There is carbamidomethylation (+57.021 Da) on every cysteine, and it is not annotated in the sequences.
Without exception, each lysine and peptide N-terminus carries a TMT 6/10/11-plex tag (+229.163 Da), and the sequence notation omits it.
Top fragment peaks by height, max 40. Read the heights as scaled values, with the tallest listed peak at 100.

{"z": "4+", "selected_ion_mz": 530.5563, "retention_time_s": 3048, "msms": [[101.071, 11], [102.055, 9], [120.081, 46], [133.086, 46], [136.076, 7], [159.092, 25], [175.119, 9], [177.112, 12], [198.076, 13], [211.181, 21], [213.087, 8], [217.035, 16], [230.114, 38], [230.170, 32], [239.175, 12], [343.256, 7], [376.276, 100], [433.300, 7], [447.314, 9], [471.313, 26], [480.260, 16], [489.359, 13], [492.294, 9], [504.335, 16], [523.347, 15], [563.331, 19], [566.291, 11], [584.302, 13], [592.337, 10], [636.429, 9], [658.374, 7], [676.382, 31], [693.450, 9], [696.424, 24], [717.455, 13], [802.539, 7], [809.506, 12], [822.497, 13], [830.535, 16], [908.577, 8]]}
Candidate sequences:
1) LAGPQLVQM[+15.9949]FIGDGAK, 99%
Elemental formula: C90[13C]8H161N21[15N]2O26S; Calculated monoisotopic mass: 2118.1913 Da; Error: +2.3 ppm; Explained intensity: 46%; Cleavages seen: 9 of 15; Organism: Rattus norvegicus; Observed mass: 2118.196 Da
Fragment assignments: 376.28 (y1 +K) | 447.31 (y2 +A) | 504.34 (y3 +G) | 676.38 (y5 +GD) | 343.26 (b1 +L) | 471.31 (b3 +AG) | 696.42 (b5 +PQ) | 809.51 (b6 +L) | 908.58 (b7 +V) | 658.37 (y5-H2O) | 101.07 (imm(Q)) | 120.08 (imm(F)) | 230.17 (tag ion)

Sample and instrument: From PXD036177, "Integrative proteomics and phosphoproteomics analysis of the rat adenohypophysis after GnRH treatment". The origin of the sample is Rattus norvegicus. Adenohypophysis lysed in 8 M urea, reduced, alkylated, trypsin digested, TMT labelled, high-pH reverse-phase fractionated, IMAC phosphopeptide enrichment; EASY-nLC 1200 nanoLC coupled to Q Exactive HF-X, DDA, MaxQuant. Sample conditions: material: adenohypophysis; multiplexed conditions: negative control and GnRH (gonadorelin) treated. enzyme=trypsin. The peptide ions were fragmented by HCD.